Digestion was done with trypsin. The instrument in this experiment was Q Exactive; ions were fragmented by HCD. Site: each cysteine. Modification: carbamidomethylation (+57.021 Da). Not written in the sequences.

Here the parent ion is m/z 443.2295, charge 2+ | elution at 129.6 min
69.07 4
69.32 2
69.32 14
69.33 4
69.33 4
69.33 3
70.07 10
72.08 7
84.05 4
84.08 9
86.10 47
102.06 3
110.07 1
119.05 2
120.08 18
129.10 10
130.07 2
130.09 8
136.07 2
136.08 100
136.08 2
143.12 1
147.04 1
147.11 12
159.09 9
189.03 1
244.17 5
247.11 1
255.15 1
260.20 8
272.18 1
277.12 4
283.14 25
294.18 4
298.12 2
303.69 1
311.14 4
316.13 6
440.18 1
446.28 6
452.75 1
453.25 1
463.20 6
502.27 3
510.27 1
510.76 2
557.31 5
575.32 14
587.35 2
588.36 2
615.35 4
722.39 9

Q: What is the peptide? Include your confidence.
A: YFM(+15.99)APLK (prob. 0.90)

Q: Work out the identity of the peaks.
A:
70.07 Imm-P
84.08 Imm-K-NH3
86.10 Imm-L/I
120.08 Imm-F
129.10 y1-H2O
130.09 y1-NH3
136.08 Imm-Y
147.11 y1
260.20 y2
283.14 a2
311.14 b2
316.13 internal-M(+15.99)AP
463.20 internal-FM(+15.99)AP
575.32 y5
722.39 y6

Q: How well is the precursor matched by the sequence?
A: The calculated m/z equals 443.2306; accordingly, the error equals -2.4 ppm.

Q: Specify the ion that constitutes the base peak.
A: m/z 136.08 = Imm-Y; the immonium ion of tyrosine.